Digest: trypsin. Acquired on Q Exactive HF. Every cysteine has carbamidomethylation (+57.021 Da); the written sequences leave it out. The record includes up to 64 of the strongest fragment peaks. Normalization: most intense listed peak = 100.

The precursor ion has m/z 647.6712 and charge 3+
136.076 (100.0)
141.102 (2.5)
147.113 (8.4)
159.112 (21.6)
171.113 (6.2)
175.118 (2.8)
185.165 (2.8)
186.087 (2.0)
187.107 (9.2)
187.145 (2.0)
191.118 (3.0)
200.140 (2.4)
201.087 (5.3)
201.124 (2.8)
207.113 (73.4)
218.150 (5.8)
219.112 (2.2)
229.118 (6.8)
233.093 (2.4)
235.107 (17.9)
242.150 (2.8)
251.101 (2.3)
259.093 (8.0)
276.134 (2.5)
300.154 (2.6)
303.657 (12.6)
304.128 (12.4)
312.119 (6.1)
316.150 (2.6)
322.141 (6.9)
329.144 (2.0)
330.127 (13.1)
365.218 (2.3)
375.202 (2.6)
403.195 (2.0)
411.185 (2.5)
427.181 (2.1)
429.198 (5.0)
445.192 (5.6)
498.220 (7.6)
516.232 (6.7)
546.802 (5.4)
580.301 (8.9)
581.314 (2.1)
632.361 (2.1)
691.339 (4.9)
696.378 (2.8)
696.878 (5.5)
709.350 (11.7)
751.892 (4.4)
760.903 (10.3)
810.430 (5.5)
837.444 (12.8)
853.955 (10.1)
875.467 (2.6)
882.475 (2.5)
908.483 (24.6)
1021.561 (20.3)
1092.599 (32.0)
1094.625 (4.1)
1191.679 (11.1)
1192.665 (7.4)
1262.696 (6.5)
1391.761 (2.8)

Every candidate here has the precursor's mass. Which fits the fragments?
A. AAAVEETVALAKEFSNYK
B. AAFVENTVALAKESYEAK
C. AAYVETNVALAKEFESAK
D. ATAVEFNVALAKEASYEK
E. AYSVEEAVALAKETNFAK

E = AYSVEEAVALAKETNFAK.

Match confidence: 99%
Annotated peaks: 136.076 = immonium Y, 147.113 = y1, 159.112 = int SV-CO, 171.113 = int AV, 187.107 = int SV, 191.118 = int FA-CO, 200.140 = y2-H2O, 201.087 = int EA, 201.124 = y2-NH3, 207.113 = a2, 218.150 = y2, 219.112 = int FA, 229.118 = int VE, 233.093 = int YS-H2O, 235.107 = b2, 242.150 = int AVA, 251.101 = int YS, 259.093 = int EE, 300.154 = int EAV, 304.128 = b3-H2O, 312.119 = int EEA-H2O, 316.150 = int SVE, 322.141 = b3, 330.127 = int EEA, 365.218 = y3, 403.195 = b4-H2O, 429.198 = int VEEA, 445.192 = int SVEE, 546.802 = y10++, 580.301 = y5, 691.339 = y6-H2O, 696.378 = y13++, 709.350 = y6, 751.892 = y14-H2O++, 760.903 = y14++, 810.430 = y15++, 837.444 = y7, 853.955 = y16++, 908.483 = y8, 1021.561 = y9, 1092.599 = y10, 1191.679 = y11, 1262.696 = y12, 1391.761 = y13